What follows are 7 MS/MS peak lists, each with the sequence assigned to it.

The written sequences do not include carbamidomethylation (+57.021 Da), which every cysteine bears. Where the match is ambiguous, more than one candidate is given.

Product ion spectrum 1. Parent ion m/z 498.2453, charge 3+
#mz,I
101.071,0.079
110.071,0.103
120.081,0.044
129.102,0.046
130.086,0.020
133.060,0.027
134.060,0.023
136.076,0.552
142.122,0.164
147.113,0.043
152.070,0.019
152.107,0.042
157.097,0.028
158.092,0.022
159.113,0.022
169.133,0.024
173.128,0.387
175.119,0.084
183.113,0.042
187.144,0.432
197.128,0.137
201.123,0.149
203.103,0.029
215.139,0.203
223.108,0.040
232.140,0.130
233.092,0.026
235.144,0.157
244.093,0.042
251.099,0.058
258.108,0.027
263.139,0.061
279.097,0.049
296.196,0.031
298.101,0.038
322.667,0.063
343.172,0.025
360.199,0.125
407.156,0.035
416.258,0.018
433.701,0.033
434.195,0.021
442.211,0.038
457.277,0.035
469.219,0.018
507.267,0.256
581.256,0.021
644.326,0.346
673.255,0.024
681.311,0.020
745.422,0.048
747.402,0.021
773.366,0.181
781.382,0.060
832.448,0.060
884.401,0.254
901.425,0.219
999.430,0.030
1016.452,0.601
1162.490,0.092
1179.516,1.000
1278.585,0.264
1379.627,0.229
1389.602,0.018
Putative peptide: ITVYDQEHFQGR, almost certain
Modifications: none
Marked peaks:
- Q immonium, 101.071
- H immonium, 110.071
- F immonium, 120.081
- Y immonium, 136.076
- y(1)-NH3, 158.092
- internal-TV-CO, 173.128
- y(1), 175.119
- internal-TV-H2O, 183.113
- a(2), 187.144
- b(2)-H2O, 197.128
- internal-TV, 201.123
- b(2), 215.139
- y(2), 232.140
- internal-VY-CO, 235.144
- internal-DQ, 244.093
- internal-QE, 258.108
- internal-VY, 263.139
- internal-YD, 279.097
- b(3)-H2O, 296.196
- y(5)++, 322.667
- y(3)-NH3, 343.172
- y(3), 360.199
- internal-YDQ, 407.156
- y(7)-H2O++, 442.211
- y(4), 507.267
- y(9)-H2O++, 581.256
- y(5), 644.326
- y(11)-H2O++, 681.311
- y(6), 773.366
- y(7)-NH3, 884.401
- y(7), 901.425
- y(8)-NH3, 999.430
- y(8), 1016.452
- y(9)-NH3, 1162.490
- y(9), 1179.516
- y(10), 1278.585
- y(11), 1379.627

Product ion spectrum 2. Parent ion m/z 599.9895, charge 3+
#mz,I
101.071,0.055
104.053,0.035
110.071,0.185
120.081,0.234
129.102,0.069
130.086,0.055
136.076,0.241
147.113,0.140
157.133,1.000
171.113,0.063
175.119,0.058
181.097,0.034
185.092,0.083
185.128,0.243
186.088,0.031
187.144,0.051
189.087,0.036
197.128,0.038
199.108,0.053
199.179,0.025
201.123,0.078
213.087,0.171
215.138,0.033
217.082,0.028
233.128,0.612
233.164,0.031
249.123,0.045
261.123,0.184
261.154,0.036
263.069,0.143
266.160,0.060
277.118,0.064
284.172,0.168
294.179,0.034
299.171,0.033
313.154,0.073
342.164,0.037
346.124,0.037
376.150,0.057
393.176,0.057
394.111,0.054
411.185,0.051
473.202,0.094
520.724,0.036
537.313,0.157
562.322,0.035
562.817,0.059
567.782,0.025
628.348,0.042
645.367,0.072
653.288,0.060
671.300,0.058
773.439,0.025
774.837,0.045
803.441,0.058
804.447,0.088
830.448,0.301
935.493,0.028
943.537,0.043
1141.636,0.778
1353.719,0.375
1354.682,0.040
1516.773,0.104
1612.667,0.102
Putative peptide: ALPYPDPTIGQFTIHK, almost certain
Modifications: none
Marked peaks:
- Q immonium, 101.071
- H immonium, 110.071
- F immonium, 120.081
- y(1)-H2O, 129.102
- y(1)-NH3, 130.086
- Y immonium, 136.076
- y(1), 147.113
- a(2), 157.133
- internal-IG, 171.113
- internal-PT-H2O, 181.097
- internal-PD-CO, 185.092
- b(2), 185.128
- internal-GQ, 186.088
- internal-TI-CO, 187.144
- internal-TI-H2O, 197.128
- internal-PT, 199.108
- internal-PD, 213.087
- internal-TI, 215.138
- internal-PY-CO, 233.128
- internal-FT, 249.123
- internal-PY, 261.123
- y(2)-H2O, 266.160
- y(2), 284.172
- internal-IGQ, 299.171
- internal-YPD, 376.150
- internal-PDPT, 411.185
- internal-PYPD, 473.202
- y(10)-H2O++, 562.322
- y(10)-NH3++, 562.817
- y(5)-NH3, 628.348
- y(5), 645.367
- internal-PYPDPT, 671.300
- y(6), 773.439
- y(7), 830.448
- y(8), 943.537
- y(10), 1141.636
- y(12), 1353.719
- y(13), 1516.773

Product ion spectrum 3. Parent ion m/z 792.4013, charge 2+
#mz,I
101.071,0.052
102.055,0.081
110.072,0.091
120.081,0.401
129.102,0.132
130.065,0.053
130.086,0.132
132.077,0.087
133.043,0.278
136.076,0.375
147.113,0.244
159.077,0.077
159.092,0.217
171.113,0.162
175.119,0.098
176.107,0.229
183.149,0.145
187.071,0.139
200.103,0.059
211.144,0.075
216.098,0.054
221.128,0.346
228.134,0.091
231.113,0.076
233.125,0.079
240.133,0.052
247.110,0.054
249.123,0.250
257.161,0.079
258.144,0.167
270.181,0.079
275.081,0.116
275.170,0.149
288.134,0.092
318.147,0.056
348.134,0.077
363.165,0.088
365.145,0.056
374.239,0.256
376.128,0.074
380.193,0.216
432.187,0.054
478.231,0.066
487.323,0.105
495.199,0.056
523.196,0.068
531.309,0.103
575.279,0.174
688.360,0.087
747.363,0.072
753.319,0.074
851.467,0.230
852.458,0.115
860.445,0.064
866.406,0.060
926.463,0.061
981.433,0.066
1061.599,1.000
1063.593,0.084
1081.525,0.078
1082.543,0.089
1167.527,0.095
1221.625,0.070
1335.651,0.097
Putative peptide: FTGGCPISNYIVQK, almost certain
Modifications: only the fixed ones
Marked peaks:
- Q immonium, 101.071
- F immonium, 120.081
- y(1)-H2O, 129.102
- y(1)-NH3, 130.086
- C(cam) immonium, 133.043
- Y immonium, 136.076
- y(1), 147.113
- internal-TG, 159.077
- internal-PI-CO, 183.149
- internal-PI, 211.144
- internal-TGG, 216.098
- a(2), 221.128
- internal-VQ, 228.134
- b(2)-H2O, 231.113
- b(2), 249.123
- y(2)-H2O, 257.161
- y(2)-NH3, 258.144
- internal-GGC, 275.081
- y(2), 275.170
- b(3)-H2O, 288.134
- b(4), 363.165
- internal-SNY, 365.145
- y(3), 374.239
- internal-TGGC, 376.128
- internal-ISNY, 478.231
- y(4), 487.323
- a(5), 495.199
- b(5), 523.196
- y(9)++, 531.309
- internal-PISNY, 575.279
- y(7), 851.467
- y(9), 1061.599
- y(10), 1221.625

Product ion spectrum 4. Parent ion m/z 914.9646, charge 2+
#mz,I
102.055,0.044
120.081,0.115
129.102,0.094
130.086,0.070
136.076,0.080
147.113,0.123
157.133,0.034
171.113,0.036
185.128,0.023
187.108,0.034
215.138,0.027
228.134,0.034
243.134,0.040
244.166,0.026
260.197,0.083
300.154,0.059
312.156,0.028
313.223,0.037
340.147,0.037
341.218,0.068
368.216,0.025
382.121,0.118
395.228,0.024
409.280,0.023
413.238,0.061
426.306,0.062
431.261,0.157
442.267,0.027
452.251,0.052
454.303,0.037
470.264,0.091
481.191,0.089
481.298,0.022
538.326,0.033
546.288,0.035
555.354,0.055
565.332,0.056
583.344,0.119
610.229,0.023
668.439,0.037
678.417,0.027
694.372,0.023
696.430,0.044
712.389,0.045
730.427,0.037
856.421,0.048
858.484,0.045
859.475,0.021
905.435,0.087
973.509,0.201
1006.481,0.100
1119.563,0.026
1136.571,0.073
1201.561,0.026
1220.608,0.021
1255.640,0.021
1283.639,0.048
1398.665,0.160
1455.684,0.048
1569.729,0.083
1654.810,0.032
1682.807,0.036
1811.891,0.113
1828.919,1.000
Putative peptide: ALERFLQDYFDGNLK, almost certain
Modifications: none
Marked peaks:
- E immonium, 102.055
- F immonium, 120.081
- y(1)-H2O, 129.102
- y(1)-NH3, 130.086
- Y immonium, 136.076
- y(1), 147.113
- a(2), 157.133
- b(2), 185.128
- y(2), 260.197
- y(4), 431.261
- y(5), 546.288
- b(6), 730.427
- y(7), 856.421
- b(7), 858.484
- b(8), 973.509
- b(9), 1136.571
- a(10), 1255.640
- b(10), 1283.639
- b(11), 1398.665
- b(12), 1455.684
- b(13), 1569.729
- a(14), 1654.810
- b(14), 1682.807
- prec, 1828.919

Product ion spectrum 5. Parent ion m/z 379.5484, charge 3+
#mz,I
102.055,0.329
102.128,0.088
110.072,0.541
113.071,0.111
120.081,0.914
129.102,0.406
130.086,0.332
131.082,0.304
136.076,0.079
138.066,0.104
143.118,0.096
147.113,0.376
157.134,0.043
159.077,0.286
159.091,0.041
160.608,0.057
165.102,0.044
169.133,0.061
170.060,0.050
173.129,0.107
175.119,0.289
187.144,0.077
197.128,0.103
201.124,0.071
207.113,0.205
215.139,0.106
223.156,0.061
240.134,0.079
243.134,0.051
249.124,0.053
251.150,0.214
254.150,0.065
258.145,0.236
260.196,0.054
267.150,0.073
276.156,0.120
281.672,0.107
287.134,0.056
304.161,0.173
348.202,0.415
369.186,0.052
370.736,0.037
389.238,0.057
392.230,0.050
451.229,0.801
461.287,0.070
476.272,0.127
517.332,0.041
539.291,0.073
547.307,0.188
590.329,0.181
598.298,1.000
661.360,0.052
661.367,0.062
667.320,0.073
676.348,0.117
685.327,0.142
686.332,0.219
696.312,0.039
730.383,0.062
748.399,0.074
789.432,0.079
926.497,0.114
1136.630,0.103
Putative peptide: PLHLEASLEK, highly likely
Modifications: none
Marked peaks:
- E immonium, 102.055
- H immonium, 110.072
- y(1)-H2O, 129.102
- y(1)-NH3, 130.086
- y(1), 147.113
- y(2)-H2O, 258.145
- y(2), 276.156
- b(3), 348.202
- y(3), 389.238
- internal-HLEA, 451.229
- b(4), 461.287
- y(4), 476.272
- y(5), 547.307
- b(5), 590.329
- b(6), 661.367
- y(6), 676.348
- b(7)-H2O, 730.383
- b(7), 748.399
- y(7), 789.432
- y(8), 926.497
- prec, 1136.630

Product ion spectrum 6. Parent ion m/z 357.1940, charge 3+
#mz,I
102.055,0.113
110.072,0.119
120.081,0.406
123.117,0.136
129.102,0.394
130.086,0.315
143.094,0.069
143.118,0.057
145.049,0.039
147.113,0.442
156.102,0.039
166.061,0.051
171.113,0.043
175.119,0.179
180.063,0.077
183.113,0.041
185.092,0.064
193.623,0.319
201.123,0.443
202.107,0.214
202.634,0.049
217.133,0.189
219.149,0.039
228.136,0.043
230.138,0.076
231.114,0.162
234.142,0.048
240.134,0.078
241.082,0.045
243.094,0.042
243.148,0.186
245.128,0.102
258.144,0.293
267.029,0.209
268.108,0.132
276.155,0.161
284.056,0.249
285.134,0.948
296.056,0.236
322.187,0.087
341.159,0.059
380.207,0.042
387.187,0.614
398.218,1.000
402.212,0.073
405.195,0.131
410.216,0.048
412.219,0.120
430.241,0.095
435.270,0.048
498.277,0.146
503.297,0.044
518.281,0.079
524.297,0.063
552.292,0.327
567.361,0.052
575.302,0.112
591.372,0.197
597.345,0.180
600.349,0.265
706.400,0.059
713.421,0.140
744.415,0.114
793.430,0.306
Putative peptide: FHLPGLEEK, almost certain
Modifications: none
Marked peaks:
- E immonium, 102.055
- H immonium, 110.072
- F immonium, 120.081
- y(1)-H2O, 129.102
- y(1)-NH3, 130.086
- internal-GL-CO, 143.118
- y(1), 147.113
- internal-GL, 171.113
- y(2)-H2O, 258.144
- y(2), 276.155
- b(2), 285.134
- b(3)-H2O, 380.207
- y(3)-H2O, 387.187
- b(3), 398.218
- y(3), 405.195
- y(4), 518.281
- a(5), 524.297
- b(5), 552.292
- y(5), 575.302

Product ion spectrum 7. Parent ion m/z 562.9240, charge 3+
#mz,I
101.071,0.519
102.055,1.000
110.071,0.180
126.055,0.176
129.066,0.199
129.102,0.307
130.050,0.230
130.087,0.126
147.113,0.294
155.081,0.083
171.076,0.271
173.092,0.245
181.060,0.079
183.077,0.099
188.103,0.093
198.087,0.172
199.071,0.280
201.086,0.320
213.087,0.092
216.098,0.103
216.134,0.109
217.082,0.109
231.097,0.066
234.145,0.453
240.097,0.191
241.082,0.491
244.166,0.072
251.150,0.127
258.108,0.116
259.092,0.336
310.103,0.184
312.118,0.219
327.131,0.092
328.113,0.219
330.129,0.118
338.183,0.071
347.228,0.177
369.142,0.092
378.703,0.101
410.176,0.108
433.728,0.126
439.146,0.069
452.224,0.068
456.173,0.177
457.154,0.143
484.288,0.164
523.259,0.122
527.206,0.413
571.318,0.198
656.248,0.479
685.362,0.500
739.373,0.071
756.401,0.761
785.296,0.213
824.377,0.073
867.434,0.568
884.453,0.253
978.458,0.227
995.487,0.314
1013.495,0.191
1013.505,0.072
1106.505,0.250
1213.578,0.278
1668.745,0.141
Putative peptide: QSEEAEEQANSHLSK, almost certain
Modifications: none
Marked peaks:
- a(1), 101.071
- E immonium, 102.055
- H immonium, 110.071
- y(1)-H2O, 129.102
- y(1)-NH3, 130.087
- y(1), 147.113
- internal-EA-CO, 173.092
- internal-EA-H2O, 183.077
- a(2), 188.103
- b(2)-H2O, 198.087
- b(2)-NH3, 199.071
- internal-EA, 201.086
- b(2), 216.098
- y(2)-H2O, 216.134
- internal-SE, 217.082
- internal-EE-CO, 231.097
- y(2), 234.145
- internal-EQ-H2O, 240.097
- internal-EE-H2O, 241.082
- internal-HL, 251.150
- internal-EQ, 258.108
- internal-EE, 259.092
- internal-EEA-H2O, 312.118
- b(3)-H2O, 327.131
- b(3)-NH3, 328.113
- internal-EEA, 330.129
- internal-SHL, 338.183
- y(3), 347.228
- y(7)++, 378.703
- internal-ANSH, 410.176
- y(8)-H2O++, 433.728
- internal-NSHL, 452.224
- b(4)-H2O, 456.173
- b(4)-NH3, 457.154
- y(4), 484.288
- b(5)-H2O, 527.206
- y(5), 571.318
- b(6)-H2O, 656.248
- y(6), 685.362
- y(7)-NH3, 739.373
- y(7), 756.401
- b(7)-H2O, 785.296
- y(8)-NH3, 867.434
- y(8), 884.453
- y(9)-H2O, 995.487
- y(9), 1013.505
- y(11), 1213.578

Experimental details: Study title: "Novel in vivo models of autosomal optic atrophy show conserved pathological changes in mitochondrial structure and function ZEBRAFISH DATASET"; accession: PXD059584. Sample: Danio rerio. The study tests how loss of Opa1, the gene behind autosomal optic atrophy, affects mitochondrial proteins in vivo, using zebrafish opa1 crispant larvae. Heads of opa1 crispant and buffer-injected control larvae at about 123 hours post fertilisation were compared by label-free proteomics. Protein digestion was performed with trypsin. What were the spectra measured on? Q Exactive. Processing: isotope clusters collapsed and converted to charge 1; other peaks left as measured.